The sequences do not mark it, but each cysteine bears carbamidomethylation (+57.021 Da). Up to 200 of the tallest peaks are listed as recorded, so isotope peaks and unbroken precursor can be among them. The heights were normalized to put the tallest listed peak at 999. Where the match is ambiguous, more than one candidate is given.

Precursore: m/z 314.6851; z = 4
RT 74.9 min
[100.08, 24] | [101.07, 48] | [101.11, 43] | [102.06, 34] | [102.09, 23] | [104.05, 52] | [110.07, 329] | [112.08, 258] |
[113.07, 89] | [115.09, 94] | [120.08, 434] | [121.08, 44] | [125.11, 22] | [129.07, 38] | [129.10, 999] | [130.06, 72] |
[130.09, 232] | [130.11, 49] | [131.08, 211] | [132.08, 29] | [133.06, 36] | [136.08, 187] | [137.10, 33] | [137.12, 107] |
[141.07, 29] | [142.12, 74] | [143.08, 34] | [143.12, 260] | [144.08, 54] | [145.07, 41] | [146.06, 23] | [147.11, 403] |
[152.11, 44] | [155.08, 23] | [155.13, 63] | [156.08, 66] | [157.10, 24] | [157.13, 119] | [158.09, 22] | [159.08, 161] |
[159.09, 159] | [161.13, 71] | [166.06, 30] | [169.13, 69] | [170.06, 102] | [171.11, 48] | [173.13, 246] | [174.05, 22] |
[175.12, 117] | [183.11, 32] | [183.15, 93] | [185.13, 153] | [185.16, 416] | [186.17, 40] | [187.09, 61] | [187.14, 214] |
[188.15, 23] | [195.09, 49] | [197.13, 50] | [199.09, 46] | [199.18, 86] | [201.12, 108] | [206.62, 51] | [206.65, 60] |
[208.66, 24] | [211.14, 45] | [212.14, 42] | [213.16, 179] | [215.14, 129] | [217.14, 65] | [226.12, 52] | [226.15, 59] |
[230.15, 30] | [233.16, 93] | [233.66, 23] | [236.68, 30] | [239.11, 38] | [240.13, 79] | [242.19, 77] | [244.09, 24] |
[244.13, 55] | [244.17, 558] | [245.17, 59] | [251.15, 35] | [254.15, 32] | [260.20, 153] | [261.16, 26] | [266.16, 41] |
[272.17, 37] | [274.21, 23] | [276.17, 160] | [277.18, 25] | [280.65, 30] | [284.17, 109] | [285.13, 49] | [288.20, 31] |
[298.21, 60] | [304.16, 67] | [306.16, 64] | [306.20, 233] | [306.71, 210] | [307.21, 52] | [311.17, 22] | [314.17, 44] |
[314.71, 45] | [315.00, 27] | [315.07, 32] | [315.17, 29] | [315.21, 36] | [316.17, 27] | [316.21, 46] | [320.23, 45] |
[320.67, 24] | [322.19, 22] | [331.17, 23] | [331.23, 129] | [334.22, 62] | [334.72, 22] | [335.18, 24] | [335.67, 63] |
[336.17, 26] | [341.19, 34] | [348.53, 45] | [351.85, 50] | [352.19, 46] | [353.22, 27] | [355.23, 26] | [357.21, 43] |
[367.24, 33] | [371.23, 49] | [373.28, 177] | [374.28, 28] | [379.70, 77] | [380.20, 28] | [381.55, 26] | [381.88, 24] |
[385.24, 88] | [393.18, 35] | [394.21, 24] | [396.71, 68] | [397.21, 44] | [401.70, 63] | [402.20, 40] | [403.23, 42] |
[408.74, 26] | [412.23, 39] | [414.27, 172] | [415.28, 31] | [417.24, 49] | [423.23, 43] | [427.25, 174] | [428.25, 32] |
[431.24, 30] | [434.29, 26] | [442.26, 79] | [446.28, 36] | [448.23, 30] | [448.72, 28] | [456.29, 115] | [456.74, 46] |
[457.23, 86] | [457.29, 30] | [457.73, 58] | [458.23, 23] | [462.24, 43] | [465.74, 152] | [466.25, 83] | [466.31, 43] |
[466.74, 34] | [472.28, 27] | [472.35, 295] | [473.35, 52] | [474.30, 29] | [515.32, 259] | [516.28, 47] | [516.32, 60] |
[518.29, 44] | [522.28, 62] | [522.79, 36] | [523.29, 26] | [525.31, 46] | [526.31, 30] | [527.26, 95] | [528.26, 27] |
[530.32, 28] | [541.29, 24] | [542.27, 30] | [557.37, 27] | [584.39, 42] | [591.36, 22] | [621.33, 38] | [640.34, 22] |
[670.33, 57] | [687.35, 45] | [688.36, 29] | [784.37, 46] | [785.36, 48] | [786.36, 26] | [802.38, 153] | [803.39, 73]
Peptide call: LVIKN(+0.98)QQFHK (favoured); else LVIKNQ(+0.98)QFHK (outside chance); else LVIKNQQ(+0.98)FHK (outside chance)
Taxon: Homo sapiens
Assigned peaks for the first candidate:
ion	m/z
y1 +K	147.11
y2 +H	284.17
y3 +F	431.24
y5 +QQ	687.35
y6 +N(+0.98)	802.38
y6^2	401.70
y7^2 +K	465.74
y8^2 +I	522.28
y8^3	348.53
y9^3 +V	381.55
b2 +LV	213.16
y1-18	129.10
y1-17	130.09
y2-18	266.16
y4-18	541.29
y4-17	542.27
y5-17	670.33
y5-17^2	335.67
y6-17	785.36
y6-17^2	393.18
y7-17^2	457.23
a2	185.16
internal IKN(+0.98)	357.21
Imm-Q	101.07
Imm-K	101.11
Imm-H	110.07
Imm-F	120.08
Imm-F 13C	121.08
y1-18 13C	130.11
a2 13C	186.17
y5-17^2 13C	336.17
y9^3 13C	381.88
y6^2 13C	402.20
y7-17^2 13C	457.73
y7-17^2 13C2	458.23
y7^2 13C	466.25
y7^2 13C2	466.74
y8^2 13C	522.79
y8^2 13C2	523.29
y5 13C	688.36
y6-17 13C	786.36
y6 13C	803.39

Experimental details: The biological source of the sample is Homo sapiens. Conditions of this sample: material: prostate tissue (FFPE); method: Super-SILAC spike-in, Q Exactive; extract: whole cell protein extract, FASP, SAX fractionated. The protein sample was treated with trypsin for digestion. The peptide ions were fragmented by HCD.